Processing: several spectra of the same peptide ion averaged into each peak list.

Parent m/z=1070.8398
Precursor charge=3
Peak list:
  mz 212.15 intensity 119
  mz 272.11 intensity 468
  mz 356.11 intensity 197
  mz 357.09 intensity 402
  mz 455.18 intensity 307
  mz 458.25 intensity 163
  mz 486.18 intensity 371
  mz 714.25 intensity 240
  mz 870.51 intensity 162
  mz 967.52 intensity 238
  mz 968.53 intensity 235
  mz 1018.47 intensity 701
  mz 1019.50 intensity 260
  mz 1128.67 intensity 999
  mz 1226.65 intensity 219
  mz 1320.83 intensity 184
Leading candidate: LGADPDC(cam)ILN(deam)GVPLEDFGNGHPDPNLTYAK (prob. 45%); alternatively LGADPDC(cam)ILNGVPLEDFGN(deam)GHPDPNLTYAK (prob. 10%)
Interpreted peaks (top candidate): 1128.67 y(21)^2+, 1018.47 y(9), 357.09 b(4), 1019.50 y(9) isotope, 714.25 y(20)^3+, 1226.65 b(12)

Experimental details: The sample under study is from Zea mays. Fragmentation type: HCD. Low-resolution MS/MS; allow 0.5 m/z on fragment masses.